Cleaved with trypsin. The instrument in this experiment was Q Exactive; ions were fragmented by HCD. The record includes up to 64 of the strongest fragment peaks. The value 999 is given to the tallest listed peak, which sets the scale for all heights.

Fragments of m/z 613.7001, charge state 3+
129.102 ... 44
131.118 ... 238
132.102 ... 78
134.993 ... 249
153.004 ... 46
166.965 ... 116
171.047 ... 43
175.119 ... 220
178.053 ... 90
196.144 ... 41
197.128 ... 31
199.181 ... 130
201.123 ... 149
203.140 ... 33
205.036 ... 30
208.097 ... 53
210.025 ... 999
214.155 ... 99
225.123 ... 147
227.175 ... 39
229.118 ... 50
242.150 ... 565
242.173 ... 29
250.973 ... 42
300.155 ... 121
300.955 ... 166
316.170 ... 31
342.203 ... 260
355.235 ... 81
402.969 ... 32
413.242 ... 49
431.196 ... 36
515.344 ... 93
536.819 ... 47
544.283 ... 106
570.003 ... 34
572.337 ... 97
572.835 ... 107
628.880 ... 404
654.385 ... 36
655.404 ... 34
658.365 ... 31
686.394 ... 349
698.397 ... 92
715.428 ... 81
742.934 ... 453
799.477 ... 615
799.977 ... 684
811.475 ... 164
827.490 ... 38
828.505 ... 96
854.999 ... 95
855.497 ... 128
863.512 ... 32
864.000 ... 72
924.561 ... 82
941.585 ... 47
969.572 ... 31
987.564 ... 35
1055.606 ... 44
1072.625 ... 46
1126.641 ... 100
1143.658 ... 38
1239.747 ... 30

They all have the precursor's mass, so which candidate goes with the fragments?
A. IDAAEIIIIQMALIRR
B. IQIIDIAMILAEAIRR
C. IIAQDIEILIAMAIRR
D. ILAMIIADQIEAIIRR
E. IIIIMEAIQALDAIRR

B, peptide IQIIDIAMILAEAIRR. How many b and y ions does each candidate match? 4 for A, 16 for B, 5 for C, 3 for D and 4 for E.

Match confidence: 0.99
Annotation:
175.119	y(1)
515.344	y(4)
715.428	y(6)
828.505	y(7)
941.585	y(8)
1072.625	y(9)
536.819	y(9)++
1143.658	y(10)
572.337	y(10)++
628.880	y(11)++
686.394	y(12)++
742.934	y(13)++
799.477	y(14)++
863.512	y(15)++
242.150	b(2)
355.235	b(3)
698.397	y(6)-NH3
811.475	y(7)-NH3
924.561	y(8)-NH3
1055.606	y(9)-NH3
1126.641	y(10)-NH3
854.999	y(15)-NH3++
225.123	b(2)-NH3
214.155	a(2)
199.181	internal II-CO
201.123	internal ID-CO
227.175	internal II
229.118	internal ID
300.155	internal DIA
316.170	internal IAM
342.203	internal IID
413.242	internal IDIA
431.196	internal DIAM
572.835	y(10)++ isotope
799.977	y(14)++ isotope
855.497	y(15)-NH3++ isotope